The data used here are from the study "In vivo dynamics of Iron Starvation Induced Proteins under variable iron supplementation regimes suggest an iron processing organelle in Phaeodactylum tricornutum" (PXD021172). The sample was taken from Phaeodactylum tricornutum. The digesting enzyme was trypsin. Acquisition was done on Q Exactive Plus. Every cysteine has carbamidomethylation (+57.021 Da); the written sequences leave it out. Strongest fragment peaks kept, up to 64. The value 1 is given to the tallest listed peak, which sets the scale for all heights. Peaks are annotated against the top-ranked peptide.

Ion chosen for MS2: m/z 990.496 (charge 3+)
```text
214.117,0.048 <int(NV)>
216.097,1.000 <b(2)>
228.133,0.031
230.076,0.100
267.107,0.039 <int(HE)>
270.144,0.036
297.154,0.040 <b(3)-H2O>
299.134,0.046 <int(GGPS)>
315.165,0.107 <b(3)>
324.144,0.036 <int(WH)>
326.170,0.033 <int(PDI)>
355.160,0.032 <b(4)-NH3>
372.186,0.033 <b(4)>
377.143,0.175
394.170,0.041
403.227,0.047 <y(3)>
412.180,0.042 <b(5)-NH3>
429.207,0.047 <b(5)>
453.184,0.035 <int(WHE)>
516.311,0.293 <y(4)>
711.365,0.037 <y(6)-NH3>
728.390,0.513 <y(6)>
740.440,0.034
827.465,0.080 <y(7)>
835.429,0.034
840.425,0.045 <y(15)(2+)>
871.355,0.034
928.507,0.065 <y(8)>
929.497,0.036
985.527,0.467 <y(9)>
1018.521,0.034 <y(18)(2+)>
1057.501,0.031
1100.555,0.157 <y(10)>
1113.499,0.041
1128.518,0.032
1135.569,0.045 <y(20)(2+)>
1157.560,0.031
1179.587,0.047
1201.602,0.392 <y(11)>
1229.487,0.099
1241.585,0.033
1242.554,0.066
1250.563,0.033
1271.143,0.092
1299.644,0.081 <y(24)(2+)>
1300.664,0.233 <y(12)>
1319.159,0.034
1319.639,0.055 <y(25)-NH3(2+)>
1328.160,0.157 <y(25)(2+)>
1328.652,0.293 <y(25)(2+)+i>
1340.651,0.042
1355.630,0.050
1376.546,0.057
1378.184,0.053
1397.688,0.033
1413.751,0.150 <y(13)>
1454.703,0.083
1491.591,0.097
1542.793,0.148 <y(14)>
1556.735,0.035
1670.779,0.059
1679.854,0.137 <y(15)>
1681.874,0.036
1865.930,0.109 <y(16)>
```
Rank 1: TNVGGPSSSFGIWHELVTDGTVPDIVER
ID confidence: 99%
Bonds covered: 19 of 27
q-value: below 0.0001
Protein: Orn/DAP/Arg decarboxylase 2 N-terminal domain-containing protein (PTTT1_LOCUS40689, A0A8J9TAG8)
Species: Phaeodactylum tricornutum